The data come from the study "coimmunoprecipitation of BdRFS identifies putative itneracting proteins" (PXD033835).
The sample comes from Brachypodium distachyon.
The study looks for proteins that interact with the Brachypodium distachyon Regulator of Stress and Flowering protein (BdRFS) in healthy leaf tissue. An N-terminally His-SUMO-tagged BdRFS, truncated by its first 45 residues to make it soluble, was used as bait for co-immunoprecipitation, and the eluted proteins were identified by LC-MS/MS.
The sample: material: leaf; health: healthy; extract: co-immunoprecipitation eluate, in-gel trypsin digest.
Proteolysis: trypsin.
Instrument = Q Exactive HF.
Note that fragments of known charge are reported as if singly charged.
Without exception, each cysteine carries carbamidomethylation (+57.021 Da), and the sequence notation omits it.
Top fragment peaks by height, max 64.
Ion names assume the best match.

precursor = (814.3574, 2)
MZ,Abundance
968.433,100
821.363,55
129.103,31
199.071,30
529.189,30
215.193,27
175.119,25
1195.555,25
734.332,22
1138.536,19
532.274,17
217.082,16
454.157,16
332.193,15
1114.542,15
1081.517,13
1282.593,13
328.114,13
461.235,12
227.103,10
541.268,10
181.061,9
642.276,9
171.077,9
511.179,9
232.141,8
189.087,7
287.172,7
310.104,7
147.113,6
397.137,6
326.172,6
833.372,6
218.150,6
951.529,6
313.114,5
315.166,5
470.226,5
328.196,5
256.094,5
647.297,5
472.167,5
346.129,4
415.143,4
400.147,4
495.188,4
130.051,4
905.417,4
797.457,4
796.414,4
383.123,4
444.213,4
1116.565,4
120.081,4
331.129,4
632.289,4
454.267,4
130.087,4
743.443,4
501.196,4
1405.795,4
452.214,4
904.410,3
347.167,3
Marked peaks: 120.081 [F immonium], 129.103 [y1-H2O], 130.087 [y1-NH3], 147.113 [y1], 189.087 [a2], 199.071 [b2-H2O], 217.082 [b2], 218.150 [y2], 315.166 [y3-NH3], 328.114 [b3-H2O], 332.193 [y3], 415.143 [b4-H2O], 444.213 [y4-NH3], 461.235 [y4], 472.167 [b5-H2O], 529.189 [b6-H2O], 532.274 [y5], 642.276 [b7-H2O], 647.297 [y6], 734.332 [y7], 821.363 [y8], 968.433 [y9], 1081.517 [y10], 1138.536 [y11], 1195.555 [y12], 1282.593 [y13]
Top candidate: ESESGGIFSSDAENAK
Conf.: 0.99
Modifications: none
Elemental formula: C66H102N18O30
Calculated monoisotopic mass: 1626.7009 Da
Mass error: -0.4 ppm
Matched intensity: 64%
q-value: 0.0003
Protein: non-specific serine/threonine protein kinase (LOC100842999, A0A0Q3ECS9)
Measured neutral mass: 1626.700 Da
Order not shown by the fragments: E1-S2